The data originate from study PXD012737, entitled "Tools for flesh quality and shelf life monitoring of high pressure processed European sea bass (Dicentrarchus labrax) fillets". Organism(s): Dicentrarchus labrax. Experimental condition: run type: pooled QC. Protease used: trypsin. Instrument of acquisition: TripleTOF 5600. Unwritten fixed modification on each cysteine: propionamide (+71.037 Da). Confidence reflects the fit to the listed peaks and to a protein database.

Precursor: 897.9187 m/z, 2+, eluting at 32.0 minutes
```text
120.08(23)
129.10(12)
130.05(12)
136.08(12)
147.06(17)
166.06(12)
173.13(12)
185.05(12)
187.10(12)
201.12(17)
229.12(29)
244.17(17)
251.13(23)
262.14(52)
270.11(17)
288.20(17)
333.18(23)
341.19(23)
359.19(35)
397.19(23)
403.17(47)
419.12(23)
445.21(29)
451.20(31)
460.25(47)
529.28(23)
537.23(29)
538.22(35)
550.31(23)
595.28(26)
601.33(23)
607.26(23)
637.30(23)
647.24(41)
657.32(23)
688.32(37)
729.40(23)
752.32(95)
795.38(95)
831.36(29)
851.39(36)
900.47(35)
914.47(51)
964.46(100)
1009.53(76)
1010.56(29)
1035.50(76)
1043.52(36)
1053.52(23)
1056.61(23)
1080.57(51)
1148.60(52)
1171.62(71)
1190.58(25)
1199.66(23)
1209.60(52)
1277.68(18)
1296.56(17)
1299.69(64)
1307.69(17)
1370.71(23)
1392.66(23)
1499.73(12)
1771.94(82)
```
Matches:
#1 DLCDELALVDVM(+15.99)EDK, probability 90%
Modifications: oxidation on M12; Elemental formula: C74H123N17O30S2; Precursor mass error: +9.2 ppm; Bonds covered: 10 of 14; Source protein: L-lactate dehydrogenase (ldha, A0A8C4EFY2); Neutral mass: 1793.823 Da; Order not fixed by the main ion series: D1-L2, D4-E5, M12-E13, D14-K15
Fragment annotation: 964.46 -> y8, 752.32 -> y6, 1035.50 -> y9, 262.14 -> y2, 1148.60 -> y10, 403.17 -> b3, 647.24 -> b5, 688.32 -> y12-NH3++, 851.39 -> y7, 1043.52 -> b9, 900.47 -> y8-CH4SO, 538.22 -> y4, 229.12 -> b2, 831.36 -> b7, 637.30 -> y5, 1392.66 -> y12, 201.12 -> a2, 129.10 -> y1-H2O